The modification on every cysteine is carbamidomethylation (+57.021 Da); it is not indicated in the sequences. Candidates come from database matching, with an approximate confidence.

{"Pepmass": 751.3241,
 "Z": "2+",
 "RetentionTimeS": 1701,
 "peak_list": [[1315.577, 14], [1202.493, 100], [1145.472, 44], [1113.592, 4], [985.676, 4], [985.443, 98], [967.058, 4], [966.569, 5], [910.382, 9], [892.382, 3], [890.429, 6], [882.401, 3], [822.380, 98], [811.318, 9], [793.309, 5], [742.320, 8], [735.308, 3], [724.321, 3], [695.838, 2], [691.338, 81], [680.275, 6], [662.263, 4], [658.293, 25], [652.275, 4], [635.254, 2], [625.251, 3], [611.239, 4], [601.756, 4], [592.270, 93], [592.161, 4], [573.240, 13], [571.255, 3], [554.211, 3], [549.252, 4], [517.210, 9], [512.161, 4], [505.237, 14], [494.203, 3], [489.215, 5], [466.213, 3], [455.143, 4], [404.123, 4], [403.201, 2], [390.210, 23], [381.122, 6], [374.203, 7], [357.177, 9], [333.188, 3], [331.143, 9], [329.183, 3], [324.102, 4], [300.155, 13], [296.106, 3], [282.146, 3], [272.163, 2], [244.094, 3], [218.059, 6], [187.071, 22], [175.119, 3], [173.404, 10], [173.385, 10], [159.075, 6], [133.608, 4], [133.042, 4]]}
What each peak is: y11 1202.49; y8 822.38; y9 985.44; y6 592.27; y7 691.34; y10 1145.47; y12²⁺ 658.29; y4 390.21; b2 187.07; y12 1315.58; y5 505.24; b3 300.16; y10²⁺ 573.24; int. LGC 331.14; b7 811.32; b5 517.21; b8 910.38; b4 357.18; prec-H2O²⁺ 742.32; int. GCY 381.12; b6 680.28; a2 159.08; int. GC 218.06; b7-H2O 793.31; a5 489.22; a6 652.28; int. GCYM 512.16; imm(C(cam)) 133.04; int. CYM 455.14; b6-H2O 662.26; int. CY 324.10; y11²⁺ 601.76; int. CYMV 554.21; y3 333.19; a4 329.18; y1 175.12; int. CY-CO 296.11; b3-H2O 282.15; a3 272.16
First choice: GELGCYMVSDGSAR
Match probability: 0.99
Elemental formula: C60H96N18O23S2; Theoretical neutral mass: 1500.6337 Da; Error: -0.0 ppm; Intensity explained: 88%; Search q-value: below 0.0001; Protein match: NADH-quinone oxidoreductase subunit D (nqo4, A0A0D8FXH2); Residues: 392-405

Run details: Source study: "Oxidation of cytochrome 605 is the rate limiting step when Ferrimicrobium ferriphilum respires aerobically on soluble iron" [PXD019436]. Biological source: Ferrimicrobium acidiphilum DSM 19497. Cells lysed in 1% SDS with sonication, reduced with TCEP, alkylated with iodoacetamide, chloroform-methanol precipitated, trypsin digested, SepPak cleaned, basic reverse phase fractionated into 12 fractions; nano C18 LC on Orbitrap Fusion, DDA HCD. Proteolysis: trypsin. Fragment spectra were generated by HCD and measured on Orbitrap Fusion.